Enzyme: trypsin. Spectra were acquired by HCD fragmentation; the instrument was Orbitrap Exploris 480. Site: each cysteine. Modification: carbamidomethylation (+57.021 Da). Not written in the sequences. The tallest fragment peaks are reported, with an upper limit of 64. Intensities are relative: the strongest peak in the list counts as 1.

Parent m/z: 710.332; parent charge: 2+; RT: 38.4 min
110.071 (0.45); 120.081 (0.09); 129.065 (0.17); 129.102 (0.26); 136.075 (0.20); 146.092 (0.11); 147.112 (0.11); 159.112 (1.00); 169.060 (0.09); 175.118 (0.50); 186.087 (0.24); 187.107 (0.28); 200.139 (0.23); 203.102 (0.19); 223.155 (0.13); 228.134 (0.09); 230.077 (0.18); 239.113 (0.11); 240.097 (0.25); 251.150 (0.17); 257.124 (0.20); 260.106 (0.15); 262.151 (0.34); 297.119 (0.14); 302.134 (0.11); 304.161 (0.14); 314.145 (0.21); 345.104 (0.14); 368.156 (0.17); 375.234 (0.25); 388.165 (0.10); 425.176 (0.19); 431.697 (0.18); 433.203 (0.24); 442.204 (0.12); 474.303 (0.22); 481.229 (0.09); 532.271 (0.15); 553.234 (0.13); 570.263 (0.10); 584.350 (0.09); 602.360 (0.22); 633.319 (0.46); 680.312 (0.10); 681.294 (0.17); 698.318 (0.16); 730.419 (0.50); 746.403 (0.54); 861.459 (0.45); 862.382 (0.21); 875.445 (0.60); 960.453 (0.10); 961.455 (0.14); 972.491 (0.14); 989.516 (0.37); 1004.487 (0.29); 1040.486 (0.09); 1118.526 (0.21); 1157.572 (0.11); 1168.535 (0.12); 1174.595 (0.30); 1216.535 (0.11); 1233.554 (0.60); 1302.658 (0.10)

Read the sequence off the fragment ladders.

Precursor neutral mass is 1418.649 Da (m/z 710.332, charge state 2+).

y series, C-terminal end first, starting from the mass of water plus a proton (19.018):
y1 175.118: +156.100 = R
y2 304.161: +129.043 = E
y3 433.203: +129.042 = E
y4 532.271: +99.068 = V
y5 633.319: +101.048 = T
y6 746.403: +113.084 = L/I
y7 875.445: +129.042 = E
y8 1004.487: +129.042 = E
y9 1118.526: +114.039 = N
y10 1233.554: +115.028 = D
MH+ minus the last y ion: 186.10 = a mass that would fit S + V

Start at 1.007 (a proton) and follow the b series from the N-terminus:
b2 187.107: +186.100 = a mass that would fit S + V
b3 302.134: +115.027 = D

Partial sequence: <gap 186.100>DNEELTVEER. L is written for L/I.

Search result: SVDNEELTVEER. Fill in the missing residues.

SV accounts for the 186.100 gap (calc. 186.100).
Calculated mass 1418.653 Da; observed 1418.649 Da.

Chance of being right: 0.99
Fragment assignments: a2 (159.112); y1 (175.118); b2 (187.107); b3 (302.134); y2 (304.161); y3 (433.203); y4 (532.271); y5 (633.319); y6 (746.403); y7 (875.445); y8 (1004.487); y9 (1118.526); y10-NH3 (1216.535); y10 (1233.554)
Further peaks fit a co-eluting peptide: QQQGQQMQGQQMQQVISR, charge 3, m/z 711.01; its peaks: b2 (257.124); y2 (262.151); y3 (375.234); b4 (442.204); y4 (474.303); b5 (570.263); y5 (602.360); b6 (698.318); y6 (730.419); y7 (861.459); y8 (989.516); y10 (1174.595); y11 (1302.658)